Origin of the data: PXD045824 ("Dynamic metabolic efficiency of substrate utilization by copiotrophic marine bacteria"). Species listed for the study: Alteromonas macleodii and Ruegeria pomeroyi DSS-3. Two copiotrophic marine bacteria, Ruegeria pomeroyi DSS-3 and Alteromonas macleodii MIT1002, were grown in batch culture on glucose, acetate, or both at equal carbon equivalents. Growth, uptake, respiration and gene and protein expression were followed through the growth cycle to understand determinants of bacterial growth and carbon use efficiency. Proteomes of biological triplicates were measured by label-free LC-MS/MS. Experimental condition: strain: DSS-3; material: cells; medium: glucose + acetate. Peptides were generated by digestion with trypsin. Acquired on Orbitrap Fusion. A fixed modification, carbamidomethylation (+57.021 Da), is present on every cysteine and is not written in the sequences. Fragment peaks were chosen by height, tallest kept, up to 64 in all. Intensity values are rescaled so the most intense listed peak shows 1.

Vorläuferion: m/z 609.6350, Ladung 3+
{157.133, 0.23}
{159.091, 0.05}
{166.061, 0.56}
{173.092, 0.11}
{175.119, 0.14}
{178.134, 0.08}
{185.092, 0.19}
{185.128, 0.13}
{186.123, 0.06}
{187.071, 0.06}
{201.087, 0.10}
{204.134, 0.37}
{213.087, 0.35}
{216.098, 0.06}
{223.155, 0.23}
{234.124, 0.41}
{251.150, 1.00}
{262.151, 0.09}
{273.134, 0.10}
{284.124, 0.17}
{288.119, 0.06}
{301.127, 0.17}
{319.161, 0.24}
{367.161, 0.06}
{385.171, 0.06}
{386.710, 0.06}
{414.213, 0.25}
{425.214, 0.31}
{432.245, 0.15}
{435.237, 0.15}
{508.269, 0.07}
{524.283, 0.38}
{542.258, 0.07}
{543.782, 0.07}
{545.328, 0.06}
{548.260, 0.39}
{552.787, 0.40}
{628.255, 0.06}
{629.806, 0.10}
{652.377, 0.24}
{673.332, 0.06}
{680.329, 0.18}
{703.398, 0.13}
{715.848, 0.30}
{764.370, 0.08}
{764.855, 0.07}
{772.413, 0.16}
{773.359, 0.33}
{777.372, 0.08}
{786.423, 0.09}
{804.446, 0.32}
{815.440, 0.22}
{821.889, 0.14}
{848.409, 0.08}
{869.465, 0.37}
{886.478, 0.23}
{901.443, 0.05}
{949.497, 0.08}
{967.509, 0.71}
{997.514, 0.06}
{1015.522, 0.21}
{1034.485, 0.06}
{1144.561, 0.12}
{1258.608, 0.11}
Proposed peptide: LAPDATNEEAYKVYSR (99%)
Mass error: -0.8 ppm
Protein: Capsular polysaccharide export inner-membrane protein, BexC/CtrB/KpsE family (kpsE, Q5LUV4)
Residues: 132-147
Organism: Ruegeria pomeroyi
Neutral mass: 1825.883 Da
Order taken from the database: L1-A2
Matched peaks:
{157.133, 0.23} [a2]
{159.091, 0.05} [none]
{166.061, 0.56} [none]
{173.092, 0.11} [none]
{175.119, 0.14} [y1]
{178.134, 0.08} [none]
{185.092, 0.19} [none]
{185.128, 0.13} [b2]
{186.123, 0.06} [none]
{187.071, 0.06} [none]
{201.087, 0.10} [none]
{204.134, 0.37} [none]
{213.087, 0.35} [none]
{216.098, 0.06} [none]
{223.155, 0.23} [none]
{234.124, 0.41} [none]
{251.150, 1.00} [none]
{262.151, 0.09} [y2]
{273.134, 0.10} [none]
{284.124, 0.17} [int APD]
{288.119, 0.06} [int DAT]
{301.127, 0.17} [none]
{319.161, 0.24} [none]
{367.161, 0.06} [none]
{385.171, 0.06} [int PDAT]
{386.710, 0.06} [none]
{414.213, 0.25} [none]
{425.214, 0.31} [y3]
{432.245, 0.15} [none]
{435.237, 0.15} [none]
{508.269, 0.07} [y8++]
{524.283, 0.38} [y4]
{542.258, 0.07} [none]
{543.782, 0.07} [none]
{545.328, 0.06} [none]
{548.260, 0.39} [y14+++]
{552.787, 0.40} [none]
{628.255, 0.06} [int PDATNE]
{629.806, 0.10} [y10++]
{652.377, 0.24} [y5]
{673.332, 0.06} [none]
{680.329, 0.18} [y11++]
{703.398, 0.13} [none]
{715.848, 0.30} [y12++]
{764.370, 0.08} [none]
{764.855, 0.07} [y13-NH3++]
{772.413, 0.16} [none]
{773.359, 0.33} [y13++]
{777.372, 0.08} [none]
{786.423, 0.09} [none]
{804.446, 0.32} [none]
{815.440, 0.22} [y6]
{821.889, 0.14} [y14++]
{848.409, 0.08} [y15-H2O++]
{869.465, 0.37} [none]
{886.478, 0.23} [y7]
{901.443, 0.05} [none]
{949.497, 0.08} [none]
{967.509, 0.71} [none]
{997.514, 0.06} [y8-H2O]
{1015.522, 0.21} [y8]
{1034.485, 0.06} [none]
{1144.561, 0.12} [y9]
{1258.608, 0.11} [y10]